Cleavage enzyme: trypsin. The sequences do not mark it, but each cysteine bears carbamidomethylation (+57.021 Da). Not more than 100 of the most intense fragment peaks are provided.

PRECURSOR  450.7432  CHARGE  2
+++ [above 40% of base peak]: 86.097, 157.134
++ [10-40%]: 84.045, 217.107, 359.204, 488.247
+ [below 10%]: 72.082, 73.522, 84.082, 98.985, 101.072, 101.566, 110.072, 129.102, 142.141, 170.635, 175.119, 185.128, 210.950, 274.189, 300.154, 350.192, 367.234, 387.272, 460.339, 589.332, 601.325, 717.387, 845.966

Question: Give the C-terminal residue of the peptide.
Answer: R, that is, arginine.

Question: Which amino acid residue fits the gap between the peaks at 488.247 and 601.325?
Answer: The gap comes to 113.078. The residue that fits is leucine or isoleucine (L/I), residue mass 113.084.

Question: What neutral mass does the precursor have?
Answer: A neutral mass of 899.472 Da follows from (m/z − 1.00728) × 2.

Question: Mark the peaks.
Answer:
84.045 → E-H2O immonium
86.097 → L/I immonium
175.119 → y1
300.154 → b3
359.204 → y3
488.247 → y4
601.325 → y5

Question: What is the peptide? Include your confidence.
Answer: EGLIEPSR (confidence 95%)